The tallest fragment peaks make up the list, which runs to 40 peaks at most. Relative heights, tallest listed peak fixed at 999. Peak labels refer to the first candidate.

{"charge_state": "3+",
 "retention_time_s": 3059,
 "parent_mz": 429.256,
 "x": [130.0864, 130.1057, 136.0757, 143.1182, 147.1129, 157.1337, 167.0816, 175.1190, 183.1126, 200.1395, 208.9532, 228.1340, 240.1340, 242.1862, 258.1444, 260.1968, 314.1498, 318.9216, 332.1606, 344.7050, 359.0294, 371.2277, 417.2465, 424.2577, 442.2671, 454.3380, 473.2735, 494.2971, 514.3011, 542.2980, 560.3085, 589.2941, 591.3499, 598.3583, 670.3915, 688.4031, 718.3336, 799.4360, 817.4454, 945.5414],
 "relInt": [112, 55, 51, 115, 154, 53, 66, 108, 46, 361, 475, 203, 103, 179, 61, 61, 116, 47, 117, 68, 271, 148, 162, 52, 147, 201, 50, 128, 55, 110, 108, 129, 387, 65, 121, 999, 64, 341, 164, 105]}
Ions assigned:
130.0864,y1-17
147.1129,y1
200.1395,a2
228.1340,b2
240.1340,internal KE-18
242.1862,y2-18
258.1444,internal KE
260.1968,y2
314.1498,internal PSF-18
332.1606,internal PSF
344.7050,y6^2+
371.2277,internal LKE
442.2671,internal ALKE
473.2735,y8^2+
494.2971,y4
542.2980,internal PPSFI
591.3499,y5
598.3583,b5
670.3915,y6-18
688.4031,y6
799.4360,y7-18
817.4454,y7
945.5414,y8
What it could be:
1) [+57.0215]-VALKEPPSFIK, 70%
Measured neutral mass: 1284.746 Da

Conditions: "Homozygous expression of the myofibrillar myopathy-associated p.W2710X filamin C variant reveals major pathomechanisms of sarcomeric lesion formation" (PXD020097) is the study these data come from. Sample species: Mus musculus. The sample: material: soleus muscle fiber sarcoplasm, laser-microdissected; extract: tryptic digest. The digesting enzyme was trypsin. MS instrument: Q Exactive.